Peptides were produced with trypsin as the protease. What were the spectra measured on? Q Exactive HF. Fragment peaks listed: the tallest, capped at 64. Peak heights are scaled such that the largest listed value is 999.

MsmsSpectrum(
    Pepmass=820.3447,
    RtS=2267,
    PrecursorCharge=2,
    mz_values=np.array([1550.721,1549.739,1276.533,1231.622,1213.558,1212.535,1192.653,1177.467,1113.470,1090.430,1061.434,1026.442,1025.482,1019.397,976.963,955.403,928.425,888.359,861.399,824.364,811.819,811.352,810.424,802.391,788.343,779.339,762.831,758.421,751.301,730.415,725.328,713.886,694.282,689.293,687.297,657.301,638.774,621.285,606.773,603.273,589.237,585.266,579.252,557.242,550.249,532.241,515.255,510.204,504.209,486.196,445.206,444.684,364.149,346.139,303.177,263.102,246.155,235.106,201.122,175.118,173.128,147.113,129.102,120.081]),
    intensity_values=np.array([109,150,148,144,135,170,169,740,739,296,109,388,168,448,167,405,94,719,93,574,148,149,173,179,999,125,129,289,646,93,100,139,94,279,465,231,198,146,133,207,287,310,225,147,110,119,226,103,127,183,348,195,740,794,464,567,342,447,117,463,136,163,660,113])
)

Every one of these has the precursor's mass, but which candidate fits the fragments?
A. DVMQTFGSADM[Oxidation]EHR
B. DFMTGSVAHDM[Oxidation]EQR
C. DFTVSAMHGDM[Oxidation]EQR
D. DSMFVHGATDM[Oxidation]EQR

DFTVSAMHGDM[Oxidation]EQR, labeled C. The number of matched b and y ions is 4 for A, 8 for B, 21 for C and 6 for D.

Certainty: 99%
Marked peaks: 175.12 [y1], 303.18 [y2], 579.25 [y4], 694.28 [y5], 751.30 [y6], 888.36 [y7], 444.68 [y7^2], 1019.40 [y8], 510.20 [y8^2], 1090.43 [y9], 1177.47 [y10], 589.24 [y10^2], 1276.53 [y11], 638.77 [y11^2], 689.29 [y12^2], 762.83 [y13^2], 263.10 [b2], 364.15 [b3], 550.25 [b5], 621.29 [b6], 1061.43 [b10], 515.26 [y4-CH4SO], 824.36 [y7-CH4SO], 955.40 [y8-CH4SO], 1026.44 [y9-CH4SO], 1113.47 [y10-CH4SO], 557.24 [y10-CH4SO^2], 1212.54 [y11-CH4SO], 606.77 [y11-CH4SO^2], 346.14 [b3-H2O], 445.21 [b4-H2O], 532.24 [b5-H2O], 603.27 [b6-H2O], 235.11 [a2], 788.34 [precursor-CH4SO^2], 173.13 [int(TV-CO)], 201.12 [int(TV)], 120.08 [imm. F]